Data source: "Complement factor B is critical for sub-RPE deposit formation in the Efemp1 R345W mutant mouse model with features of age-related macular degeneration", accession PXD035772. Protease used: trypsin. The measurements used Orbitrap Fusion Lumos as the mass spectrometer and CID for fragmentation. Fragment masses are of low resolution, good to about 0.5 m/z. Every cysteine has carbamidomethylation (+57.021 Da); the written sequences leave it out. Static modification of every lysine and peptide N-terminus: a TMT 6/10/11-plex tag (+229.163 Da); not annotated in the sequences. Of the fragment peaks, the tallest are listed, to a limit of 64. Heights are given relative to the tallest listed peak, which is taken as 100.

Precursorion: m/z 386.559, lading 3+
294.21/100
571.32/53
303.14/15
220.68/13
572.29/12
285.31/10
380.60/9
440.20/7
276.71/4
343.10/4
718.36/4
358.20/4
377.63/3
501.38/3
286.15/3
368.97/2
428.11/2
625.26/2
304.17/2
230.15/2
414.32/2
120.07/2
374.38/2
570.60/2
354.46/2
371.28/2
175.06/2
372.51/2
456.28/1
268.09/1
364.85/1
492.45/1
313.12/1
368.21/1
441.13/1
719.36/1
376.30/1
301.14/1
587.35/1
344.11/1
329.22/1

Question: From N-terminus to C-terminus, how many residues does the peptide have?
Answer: 7 amino acid residues.

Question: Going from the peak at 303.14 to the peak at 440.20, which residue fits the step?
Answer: Gap of 137.06 observed, consistent with residue mass 137.06 for histidine (H).

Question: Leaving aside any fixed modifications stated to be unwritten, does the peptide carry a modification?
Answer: No modifications to list.

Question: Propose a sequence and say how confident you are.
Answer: ILDFHQR
Confidence: 99%

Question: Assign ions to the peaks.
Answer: [(220.68, "y3^2+"), (294.21, "y4^2+"), (303.14, "y2"), (380.60, "prec-H2O^3+"), (440.20, "y3"), (441.13, "y3 M+1"), (571.32, "b3"), (572.29, "b3 M+1"), (718.36, "b4"), (719.36, "b4 M+1")]